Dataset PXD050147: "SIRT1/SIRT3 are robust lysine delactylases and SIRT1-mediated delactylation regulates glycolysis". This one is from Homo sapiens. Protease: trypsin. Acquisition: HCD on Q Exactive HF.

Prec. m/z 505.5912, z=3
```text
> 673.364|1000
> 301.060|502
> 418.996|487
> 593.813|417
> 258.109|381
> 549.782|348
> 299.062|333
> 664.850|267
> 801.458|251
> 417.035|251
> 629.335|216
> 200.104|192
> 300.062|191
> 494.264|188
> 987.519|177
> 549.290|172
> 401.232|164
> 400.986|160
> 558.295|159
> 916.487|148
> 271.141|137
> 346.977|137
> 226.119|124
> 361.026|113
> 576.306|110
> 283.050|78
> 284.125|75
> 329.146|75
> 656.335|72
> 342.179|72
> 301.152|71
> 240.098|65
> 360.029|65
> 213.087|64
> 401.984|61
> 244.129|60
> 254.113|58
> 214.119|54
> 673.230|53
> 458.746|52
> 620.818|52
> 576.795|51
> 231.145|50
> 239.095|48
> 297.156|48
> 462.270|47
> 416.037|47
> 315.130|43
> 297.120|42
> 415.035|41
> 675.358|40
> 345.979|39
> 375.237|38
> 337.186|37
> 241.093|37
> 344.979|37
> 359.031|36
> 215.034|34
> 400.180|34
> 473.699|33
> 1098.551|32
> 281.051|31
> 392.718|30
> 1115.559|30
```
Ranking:
- GEAAAQADKPNSK(+72.02)R (prob. 80%)
Measured neutral mass: 1513.752 Da
Annotated peaks:
y5: 673.36
y10++: 593.81
b3: 258.11
y9-NH3++: 549.78
y12++: 664.85
y6: 801.46
y11++: 629.34
AQ internal: 200.10
y8++: 494.26
y8: 987.52
y9-H2O++: 549.29
y6++: 401.23
y9++: 558.30
y7: 916.49
AAQ internal: 271.14
y4: 576.31
b4: 329.15
y5-NH3: 656.34
AAAQ internal: 342.18
a4: 301.15
b3-H2O: 240.10
DK internal: 244.13
AAA internal: 214.12
y7++: 458.75
y11-NH3++: 620.82
y3: 462.27
QAD internal: 315.13
y2: 375.24
y5++: 337.19
b5: 400.18
y9-NH3: 1098.55
y6-NH3++: 392.72